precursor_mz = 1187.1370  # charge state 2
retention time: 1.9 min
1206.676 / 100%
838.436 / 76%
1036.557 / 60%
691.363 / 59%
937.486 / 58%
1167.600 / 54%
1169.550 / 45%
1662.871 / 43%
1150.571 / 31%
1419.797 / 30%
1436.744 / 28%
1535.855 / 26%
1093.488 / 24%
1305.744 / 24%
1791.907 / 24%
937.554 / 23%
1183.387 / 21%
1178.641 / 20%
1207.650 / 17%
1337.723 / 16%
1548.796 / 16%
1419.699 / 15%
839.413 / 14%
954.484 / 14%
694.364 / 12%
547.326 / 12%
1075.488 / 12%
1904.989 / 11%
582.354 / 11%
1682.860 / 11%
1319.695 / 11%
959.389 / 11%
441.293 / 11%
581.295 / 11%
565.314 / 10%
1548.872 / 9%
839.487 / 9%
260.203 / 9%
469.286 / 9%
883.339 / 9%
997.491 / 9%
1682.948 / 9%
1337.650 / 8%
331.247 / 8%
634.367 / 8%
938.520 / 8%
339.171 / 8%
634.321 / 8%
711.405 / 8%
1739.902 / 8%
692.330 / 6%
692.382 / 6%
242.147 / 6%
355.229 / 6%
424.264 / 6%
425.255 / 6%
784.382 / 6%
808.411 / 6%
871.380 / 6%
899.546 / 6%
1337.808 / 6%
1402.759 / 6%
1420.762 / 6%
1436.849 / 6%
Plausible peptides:
1. GIALNLENENVGIVVFGSDTAIK, probability 0.99
PTMs: none
Calculated monoisotopic mass: 2372.2587 Da
Explained intensity: 64%
Peaks accounted for: 691.363: y7 | 838.436: y8 | 937.486: y9 | 1036.557: y10 | 1206.676: y12 | 1305.744: y13 | 1419.797: y14 | 1548.796: y15 | 1662.871: y16 | 1791.907: y17 | 1904.989: y18 | 242.147: b3 | 355.229: b4 | 469.286: b5 | 582.354: b6 | 711.405: b7 | 954.484: b9 | 1167.600: b11 | 1337.723: b13 | 1535.855: b15 | 1739.902: b17 | 1402.759: y14-NH3 | 694.364: b7-NH3 | 808.411: b8-NH3 | 1150.571: b11-NH3 | 1319.695: b13-H2O | 1178.641: precursor-NH3++

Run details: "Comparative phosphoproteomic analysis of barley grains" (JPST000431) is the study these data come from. Sample details: organism: Hordeum vulgare; material: seed embryo; extract: phosphopeptide enrichment (HAMMOC). The peptides come from proteins digested with trypsin. Run on TripleTOF 5600.